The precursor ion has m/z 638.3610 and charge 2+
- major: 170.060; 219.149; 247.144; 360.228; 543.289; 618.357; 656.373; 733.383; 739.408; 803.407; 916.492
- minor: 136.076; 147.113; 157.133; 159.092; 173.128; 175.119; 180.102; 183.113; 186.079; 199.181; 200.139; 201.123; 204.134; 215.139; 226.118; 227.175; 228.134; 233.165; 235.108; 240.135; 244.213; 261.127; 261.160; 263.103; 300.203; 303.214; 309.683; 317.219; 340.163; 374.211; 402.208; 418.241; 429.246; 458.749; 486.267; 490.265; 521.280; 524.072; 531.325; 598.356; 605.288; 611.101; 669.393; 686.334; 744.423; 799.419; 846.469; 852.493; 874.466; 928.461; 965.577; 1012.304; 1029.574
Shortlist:
#1 VFLIM(ox)LGGPGAGK [firm, 99%]
Mods: oxidation on M5
Formula: C59H98N14O15S
Backbone bonds with an ion: 9 of 12
Species: Entamoeba histolytica
Annotation: y_1 147.113, y_2 204.134, y_5 429.246, y_6 486.267, y_7 543.289, y_8 656.373, y_9 803.407, y_9(2+) 402.208, y_10 916.492, y_10(2+) 458.749, y_11 1029.574, b_2 247.144, b_3 360.228, y_9-64 739.408, y_10-64 852.493, y_11-64 965.577, a_2 219.149, internal LI-28 199.181, internal PGA 226.118, internal LI 227.175, internal LGG 228.134, internal FL-28 233.165, internal IM(ox) 261.127, internal FL 261.160, internal LIM(ox) 374.211, internal FLIM(ox) 521.280

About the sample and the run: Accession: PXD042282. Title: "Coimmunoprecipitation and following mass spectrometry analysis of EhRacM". Sample source (organism): Entamoeba histolytica HM-1:IMSS. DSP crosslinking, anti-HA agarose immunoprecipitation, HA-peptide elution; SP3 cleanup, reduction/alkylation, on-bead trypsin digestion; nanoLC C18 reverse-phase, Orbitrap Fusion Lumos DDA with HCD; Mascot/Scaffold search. Digestion: trypsin. Spectra from Orbitrap Fusion Lumos.